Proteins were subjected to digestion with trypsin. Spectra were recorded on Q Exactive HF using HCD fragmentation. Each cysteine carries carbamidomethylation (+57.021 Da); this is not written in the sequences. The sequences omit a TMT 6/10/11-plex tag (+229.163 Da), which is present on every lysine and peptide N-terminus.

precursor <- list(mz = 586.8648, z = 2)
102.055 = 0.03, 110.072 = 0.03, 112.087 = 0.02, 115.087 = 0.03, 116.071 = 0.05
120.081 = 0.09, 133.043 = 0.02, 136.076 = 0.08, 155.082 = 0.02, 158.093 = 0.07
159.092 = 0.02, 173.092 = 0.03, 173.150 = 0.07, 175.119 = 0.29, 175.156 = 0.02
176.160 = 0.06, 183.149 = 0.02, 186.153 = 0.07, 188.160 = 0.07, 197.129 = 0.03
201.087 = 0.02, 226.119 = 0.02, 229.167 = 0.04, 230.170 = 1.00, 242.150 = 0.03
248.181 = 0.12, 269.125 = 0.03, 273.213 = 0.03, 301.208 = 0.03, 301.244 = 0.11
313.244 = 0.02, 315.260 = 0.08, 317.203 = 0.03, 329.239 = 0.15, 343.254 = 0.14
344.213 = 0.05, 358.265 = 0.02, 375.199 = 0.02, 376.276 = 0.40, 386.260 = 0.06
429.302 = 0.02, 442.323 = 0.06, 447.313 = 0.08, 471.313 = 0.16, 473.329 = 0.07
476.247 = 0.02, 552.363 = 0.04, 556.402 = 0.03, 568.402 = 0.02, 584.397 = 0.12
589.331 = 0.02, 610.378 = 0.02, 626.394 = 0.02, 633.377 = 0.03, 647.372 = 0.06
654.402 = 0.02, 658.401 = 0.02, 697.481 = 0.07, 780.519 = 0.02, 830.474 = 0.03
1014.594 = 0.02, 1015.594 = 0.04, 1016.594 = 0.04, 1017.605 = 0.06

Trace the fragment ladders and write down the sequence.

The precursor ion (m/z 586.8648, charge 2+) has a neutral mass of 1171.715 Da.

In the y series, reading runs from the C-terminus and begins at water plus a proton (19.018):
y1 175.119: +156.101 = R
y3 375.199: +200.080 = a gap, perhaps A + E
y4 476.247: +101.048 = T
y5 589.331: +113.084 = L/I
y7 830.474: +241.143 = a gap, perhaps L/I + Q
MH+ exceeds the last y ion by 342.25, corresponding to L/I with the terminal +229.16

b series, N-terminal residue first, counted from a proton (1.007):
b1 343.254: +342.247 = L/I with the terminal +229.16
b2 471.313: +128.059 = Q
b3 584.397: +113.084 = L/I
b4 697.481: +113.084 = L/I

Putting the steps together: LQLLT<200.080>R. This is not a full sequence. Leu and Ile weigh the same, so both are written L.

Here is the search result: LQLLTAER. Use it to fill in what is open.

200.080 = AE (calculated 200.080)
Its calculated mass is 1171.713 Da, and the precursor gives 1171.715.

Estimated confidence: confident, 99%
Fragment ions: 175.119: y1; 375.199: y3; 476.247: y4; 589.331: y5; 830.474: y7; 343.254: b1; 471.313: b2; 584.397: b3; 697.481: b4; 158.093: y1-NH3; 780.519: b5-H2O; 315.260: a1; 556.402: a3; 102.055: imm. E; 112.087: imm. R-NH3; 230.170: intact tag